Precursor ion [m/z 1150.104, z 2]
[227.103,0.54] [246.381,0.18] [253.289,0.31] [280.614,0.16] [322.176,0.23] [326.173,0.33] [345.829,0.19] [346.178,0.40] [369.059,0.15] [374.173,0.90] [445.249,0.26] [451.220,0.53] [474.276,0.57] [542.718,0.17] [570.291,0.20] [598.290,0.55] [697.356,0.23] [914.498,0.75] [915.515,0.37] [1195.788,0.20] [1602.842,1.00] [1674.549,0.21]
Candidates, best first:
1. (pyro)-QLPEFVPLDYSIPTEIPVMK (fairly high, 90%)
Chemical formula: C109H167N21O31S
Monoisotopic mass: 2298.1858 Da
Bonds covered: 6 of 19
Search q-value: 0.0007
Protein: Large ribosomal subunit protein mL65 (Mrps30, Q9D0G0)
Neutral mass: 2298.193 Da
Order not fixed by the main ion series: Q1-P3, P7-I12, P13-I16, P17-K20
Peaks accounted for:
[227.103,0.54] [int PE] [246.381,0.18] [?] [253.289,0.31] [?] [280.614,0.16] [?] [322.176,0.23] [b_3] [326.173,0.33] [int PLD] [345.829,0.19] [?] [346.178,0.40] [?] [369.059,0.15] [?] [374.173,0.90] [int PEF] [445.249,0.26] [?] [451.220,0.53] [b_4] [474.276,0.57] [y_4] [542.718,0.17] [?] [570.291,0.20] [a_5] [598.290,0.55] [b_5] [697.356,0.23] [b_6] [914.498,0.75] [y_8] [915.515,0.37] [?] [1195.788,0.20] [?] [1602.842,1.00] [y_14] [1674.549,0.21] [?]

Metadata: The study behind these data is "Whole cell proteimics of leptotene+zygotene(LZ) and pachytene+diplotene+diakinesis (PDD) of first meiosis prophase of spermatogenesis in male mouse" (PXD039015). Sample species: Mus musculus. The proteins underwent trypsin digestion. The instrument was Q Exactive Plus, and the fragmentation method was HCD.